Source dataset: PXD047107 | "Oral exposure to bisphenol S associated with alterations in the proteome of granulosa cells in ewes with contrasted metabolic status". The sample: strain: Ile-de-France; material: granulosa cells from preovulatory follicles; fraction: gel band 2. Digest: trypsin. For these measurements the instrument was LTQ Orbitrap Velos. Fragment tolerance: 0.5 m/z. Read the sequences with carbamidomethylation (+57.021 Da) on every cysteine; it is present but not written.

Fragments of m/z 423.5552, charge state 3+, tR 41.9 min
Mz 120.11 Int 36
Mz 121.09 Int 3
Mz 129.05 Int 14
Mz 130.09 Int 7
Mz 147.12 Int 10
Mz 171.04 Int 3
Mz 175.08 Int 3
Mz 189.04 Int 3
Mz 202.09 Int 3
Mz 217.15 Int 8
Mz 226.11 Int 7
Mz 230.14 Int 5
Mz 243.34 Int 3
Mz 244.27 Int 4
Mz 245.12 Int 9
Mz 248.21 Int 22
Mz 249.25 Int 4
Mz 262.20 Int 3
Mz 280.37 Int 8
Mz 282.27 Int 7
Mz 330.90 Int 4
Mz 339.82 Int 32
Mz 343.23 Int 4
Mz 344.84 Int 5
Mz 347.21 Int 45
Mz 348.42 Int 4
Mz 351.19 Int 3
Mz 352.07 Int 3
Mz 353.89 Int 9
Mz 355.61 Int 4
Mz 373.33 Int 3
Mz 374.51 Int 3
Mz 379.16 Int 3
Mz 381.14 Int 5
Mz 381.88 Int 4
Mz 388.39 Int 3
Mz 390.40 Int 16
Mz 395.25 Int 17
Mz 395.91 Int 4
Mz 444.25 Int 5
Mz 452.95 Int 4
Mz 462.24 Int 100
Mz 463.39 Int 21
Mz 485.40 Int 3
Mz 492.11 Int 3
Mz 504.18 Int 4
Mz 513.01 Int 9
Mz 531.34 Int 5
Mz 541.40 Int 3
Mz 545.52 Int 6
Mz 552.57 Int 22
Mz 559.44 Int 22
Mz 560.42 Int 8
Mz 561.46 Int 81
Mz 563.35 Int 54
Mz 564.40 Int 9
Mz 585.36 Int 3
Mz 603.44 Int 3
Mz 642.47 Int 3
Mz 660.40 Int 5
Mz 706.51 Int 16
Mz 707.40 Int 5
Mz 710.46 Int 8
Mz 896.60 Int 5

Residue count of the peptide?
11 amino acid residues.

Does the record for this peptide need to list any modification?
None.

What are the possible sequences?
FPKADFTDVTK - 99%

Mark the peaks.
147.12 y(1) | 248.21 y(2) | 347.21 y(3) | 462.24 y(4) | 563.35 y(5) | 282.27 y(5)^2 | 710.46 y(6) | 896.60 y(8) | 513.01 y(9)^2 | 561.46 y(10)^2 | 245.12 b(2) | 373.33 b(3) | 559.44 b(5) | 280.37 b(5)^2 | 706.51 b(6) | 353.89 b(6)^2 | 129.05 y(1)-H2O | 395.25 b(7)-H2O^2 | 217.15 a(2) | 120.11 immonium F | 463.39 y(4) 13C | 560.42 b(5) 13C | 564.40 y(5) 13C | 707.40 b(6) 13C

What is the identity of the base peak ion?
m/z 462.24 = y(4); the last 4 residues (DVTK), charge 1+.